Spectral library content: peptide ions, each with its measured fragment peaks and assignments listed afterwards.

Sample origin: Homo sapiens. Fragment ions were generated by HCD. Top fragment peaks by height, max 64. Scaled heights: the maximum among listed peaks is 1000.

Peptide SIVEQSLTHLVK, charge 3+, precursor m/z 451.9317
101.072 -- 91 <imm Q> / 102.056 -- 85 <imm E> /
110.072 -- 123 <imm H> / 120.082 -- 187 /
128.108 -- 56 / 129.067 -- 52 /
129.103 -- 183 <y1-H2O> / 130.051 -- 25 /
130.066 -- 29 / 130.087 -- 130 <y1-NH3> /
136.076 -- 99 / 143.119 -- 168 /
147.114 -- 218 <y1> / 157.134 -- 40 /
159.093 -- 48 / 166.062 -- 26 /
170.061 -- 29 / 171.114 -- 39 /
173.129 -- 1000 <a2> / 175.120 -- 59 /
185.166 -- 42 <IV-CO internal> / 187.145 -- 31 <LT-CO internal> /
193.384 -- 28 / 199.182 -- 31 /
201.124 -- 387 <b2> / 207.114 -- 27 /
213.161 -- 24 <IV internal> / 215.140 -- 28 <LT internal> /
218.151 -- 97 / 229.120 -- 138 <VE internal> /
237.124 -- 56 / 240.099 -- 36 /
246.183 -- 44 <y2> / 251.152 -- 98 <HL internal> /
272.176 -- 52 / 331.236 -- 33 /
350.220 -- 98 <HLV internal> / 359.267 -- 25 <y3> /
366.210 -- 95 / 454.274 -- 64 <y8-H2O^2> /
454.768 -- 77 <y8-NH3^2> / 459.677 -- 36 /
464.308 -- 26 / 496.326 -- 44 <y4> /
510.282 -- 35 / 518.796 -- 76 <y9-H2O^2> /
552.317 -- 31 / 559.351 -- 28 /
560.354 -- 41 / 571.338 -- 26 /
577.337 -- 34 <y10^2> / 592.348 -- 28 /
593.352 -- 36 / 597.375 -- 77 <y5> /
658.368 -- 32 / 671.385 -- 27 /
701.381 -- 49 / 710.459 -- 40 <y6> /
731.413 -- 54 / 797.493 -- 126 <y7> /
908.529 -- 47 <y8-NH3> / 918.348 -- 25 /
925.553 -- 72 <y8> / 1054.596 -- 25 <y9>
Estimated probability: 0.99

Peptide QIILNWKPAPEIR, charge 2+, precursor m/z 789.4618
113.071 -- 31 / 120.081 -- 134 /
129.066 -- 34 / 129.102 -- 71 /
136.076 -- 59 / 147.113 -- 32 /
157.097 -- 38 / 159.091 -- 31 <imm W> /
175.119 -- 175 <y1> / 186.125 -- 33 /
187.071 -- 50 / 187.145 -- 31 /
196.146 -- 50 / 197.129 -- 74 /
201.123 -- 53 / 214.119 -- 38 /
214.155 -- 159 <a2> / 224.140 -- 43 <b2-H2O> /
227.103 -- 52 <PE internal> / 228.135 -- 60 <LN internal> /
229.118 -- 38 / 241.083 -- 30 /
242.114 -- 154 / 242.150 -- 71 <b2> /
246.157 -- 70 / 256.167 -- 38 /
261.121 -- 31 / 272.125 -- 45 /
273.134 -- 42 / 279.135 -- 63 /
288.204 -- 318 <y2> / 310.214 -- 31 /
313.151 -- 61 / 326.147 -- 37 /
337.224 -- 66 <b3-H2O> / 338.209 -- 66 <b3-NH3> /
341.220 -- 53 <ILN internal> / 355.234 -- 65 <b3> /
439.233 -- 38 / 446.112 -- 32 /
514.298 -- 132 <y4> / 564.353 -- 59 <b5-H2O> /
585.337 -- 135 <y5> / 610.307 -- 42 /
665.366 -- 42 <y6-NH3> / 682.390 -- 1000 <y6> /
689.392 -- 36 / 751.417 -- 68 <b6-NH3> /
780.950 -- 50 <p-NH3^2> / 795.364 -- 70 /
797.362 -- 42 / 810.486 -- 263 <y7> /
845.431 -- 63 / 924.413 -- 38 /
936.467 -- 44 / 980.524 -- 36 /
996.566 -- 169 <y8> / 1093.582 -- 112 <y9-NH3> /
1110.609 -- 166 <y9> / 1117.155 -- 39 /
1223.691 -- 52 <y10> / 1224.706 -- 53 /
1336.768 -- 43 <y11> / 1547.488 -- 36
Estimated probability: 0.99

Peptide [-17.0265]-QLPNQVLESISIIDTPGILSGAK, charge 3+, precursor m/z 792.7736
120.081 -- 234 / 129.102 -- 109 <y1-H2O> /
133.086 -- 95 / 136.076 -- 134 /
147.112 -- 111 <y1> / 155.081 -- 165 <PG internal> /
171.112 -- 90 <GI internal> / 173.128 -- 263 /
175.119 -- 202 / 183.113 -- 112 /
185.127 -- 115 / 197.128 -- 122 <a2> /
199.071 -- 92 <ES-H2O internal> / 199.180 -- 115 <II-CO internal> /
201.123 -- 293 <y2-NH3> / 211.144 -- 87 <LP internal> /
212.103 -- 307 <PN internal> / 216.098 -- 82 <SGA internal> /
217.082 -- 87 <ES internal> / 227.176 -- 86 <II internal> /
229.130 -- 109 / 239.105 -- 112 /
242.148 -- 94 / 243.134 -- 109 <LE internal> /
268.166 -- 256 <PGI internal> / 270.145 -- 204 /
275.171 -- 97 <y3> / 284.160 -- 156 /
312.155 -- 154 / 323.135 -- 125 /
340.161 -- 659 <PNQ internal> / 355.198 -- 106 /
362.203 -- 299 <y4> / 371.727 -- 142 <y8^2> /
394.208 -- 118 / 399.186 -- 119 /
411.231 -- 114 / 439.228 -- 269 <PNQV internal> /
453.243 -- 139 <LPNQ internal> / 475.288 -- 234 <y5> /
552.317 -- 174 <PNQVL internal> / 564.276 -- 590 <b5> /
608.306 -- 107 / 635.349 -- 108 <a6> /
638.352 -- 133 / 645.402 -- 133 /
663.345 -- 624 <b6> / 681.353 -- 253 <PNQVLE internal> /
733.360 -- 284 / 742.445 -- 1000 <y8> /
750.375 -- 100 / 768.389 -- 133 /
776.432 -- 157 <b7> / 843.491 -- 416 <y9> /
861.417 -- 159 / 905.470 -- 91 <b8> /
932.460 -- 223 / 940.511 -- 163 <y10-H2O> /
950.493 -- 108 / 958.518 -- 603 <y10> /
1053.601 -- 114 <y11-H2O> / 1071.603 -- 435 <y11> /
1215.609 -- 279 / 1272.740 -- 86
Estimated probability: 0.99

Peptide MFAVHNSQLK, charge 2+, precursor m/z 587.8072
110.072 -- 115 <imm H> / 120.081 -- 105 <imm F> /
129.103 -- 191 <y1-H2O> / 130.087 -- 123 <y1-NH3> /
132.081 -- 23 / 143.118 -- 74 /
147.113 -- 220 <y1> / 175.120 -- 68 /
185.165 -- 77 / 206.100 -- 216 /
213.161 -- 61 / 219.114 -- 76 <FA internal> /
237.136 -- 55 <VH internal> / 242.187 -- 30 <y2-H2O> /
251.122 -- 1000 <a2> / 260.198 -- 162 <y2> /
274.014 -- 23 / 276.158 -- 29 /
279.086 -- 24 / 279.116 -- 668 <b2> /
308.173 -- 77 <AVH internal> / 330.143 -- 29 <NSQ internal> /
350.154 -- 781 <b3> / 350.196 -- 28 /
355.273 -- 24 / 363.698 -- 432 <y6^2> /
370.247 -- 27 <y3-H2O> / 413.235 -- 147 <y7^2> /
421.226 -- 108 / 448.750 -- 329 <y8^2> /
449.259 -- 133 / 455.239 -- 29 <FAVH internal> /
467.202 -- 86 <HNSQ internal> / 472.277 -- 205 /
475.287 -- 181 <y4> / 509.249 -- 26 /
522.286 -- 377 <y9^2> / 523.297 -- 29 /
558.288 -- 58 / 569.290 -- 25 /
572.309 -- 52 <y5-NH3> / 580.282 -- 124 /
629.332 -- 90 / 637.308 -- 63 /
679.353 -- 53 / 691.357 -- 28 /
700.325 -- 61 <b6> / 708.384 -- 85 <y6-H2O> /
709.367 -- 71 <y6-NH3> / 719.337 -- 52 /
726.389 -- 975 <y6> / 750.393 -- 74 /
751.384 -- 25 / 766.385 -- 48 /
775.883 -- 53 / 784.378 -- 28 /
825.460 -- 339 <y7> / 831.364 -- 58 /
878.481 -- 31 <y8-H2O> / 896.496 -- 701 <y8> /
915.417 -- 120 <b8> / 932.405 -- 28 /
1028.504 -- 72 <b9> / 1043.566 -- 221 <y9>
Estimated probability: 0.99

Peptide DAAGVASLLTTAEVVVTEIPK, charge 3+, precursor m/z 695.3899
102.055 -- 107 <imm E> / 120.081 -- 112 /
129.102 -- 164 <y1-H2O> / 133.086 -- 90 /
147.113 -- 109 <y1> / 159.076 -- 591 <a2> /
171.149 -- 140 <VV-CO internal> / 173.092 -- 102 <TA internal> /
173.129 -- 65 <SL-CO internal> / 175.119 -- 60 /
187.071 -- 892 <b2> / 199.144 -- 66 <VV internal> /
201.087 -- 60 <AE internal> / 201.123 -- 146 <SL internal> /
213.087 -- 76 / 226.155 -- 141 <y2-H2O> /
228.098 -- 74 / 228.134 -- 99 <AGV internal> /
229.118 -- 57 <EV internal> / 244.093 -- 57 /
244.166 -- 1000 <y2> / 254.150 -- 178 <ASL-H2O internal> /
258.109 -- 302 <b3> / 272.160 -- 103 <ASL internal> /
299.172 -- 60 <AAGV internal> / 302.134 -- 62 <TAE internal> /
302.724 -- 91 / 312.156 -- 148 <VTE-H2O internal> /
315.130 -- 603 <b4> / 330.166 -- 80 <VTE internal> /
357.250 -- 180 <y3> / 357.276 -- 44 /
368.193 -- 64 / 369.175 -- 47 /
386.204 -- 224 <a5> / 396.188 -- 69 <b5-H2O> /
411.223 -- 79 / 414.199 -- 258 <b5> /
429.234 -- 125 <VVTE internal> / 443.250 -- 106 <VTEI internal> /
485.235 -- 88 <b6> / 486.292 -- 144 <y4> /
512.234 -- 79 / 527.284 -- 55 /
542.321 -- 69 / 551.321 -- 78 /
554.257 -- 84 <b7-H2O> / 572.267 -- 66 <b7> /
587.340 -- 365 <y5> / 596.303 -- 62 /
667.340 -- 116 <b8-H2O> / 685.354 -- 81 <b8> /
686.409 -- 542 <y6> / 780.430 -- 62 <b9-H2O> /
785.478 -- 578 <y7> / 798.434 -- 104 <b9> /
884.546 -- 306 <y8> / 912.466 -- 61 /
1013.589 -- 342 <y9> / 1084.630 -- 172 <y10> /
1185.673 -- 142 <y11> / 1200.608 -- 63 <b13> /
1286.718 -- 181 <y12> / 1400.801 -- 63
Estimated probability: 0.99